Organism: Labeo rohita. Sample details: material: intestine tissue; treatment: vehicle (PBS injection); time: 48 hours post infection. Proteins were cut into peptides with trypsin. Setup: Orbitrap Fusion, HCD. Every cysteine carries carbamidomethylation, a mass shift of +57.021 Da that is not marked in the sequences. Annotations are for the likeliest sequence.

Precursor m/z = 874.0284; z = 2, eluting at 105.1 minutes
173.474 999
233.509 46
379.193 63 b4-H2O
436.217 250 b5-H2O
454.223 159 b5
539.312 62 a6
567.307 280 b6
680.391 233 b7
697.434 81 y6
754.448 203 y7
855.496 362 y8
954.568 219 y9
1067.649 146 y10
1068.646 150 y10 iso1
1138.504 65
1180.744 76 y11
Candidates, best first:
#1 [Gln->pyro-Glu]-QLATGLLLVTGPLVVNR - 90%
PTMs: cyclisation to pyroglutamate on the N-terminus; Formula: C80H139N21O22; Monoisotopic mass: 1746.0404 Da; Error: +1.1 ppm; Matched intensity: 67%; Bonds covered: 7 of 16; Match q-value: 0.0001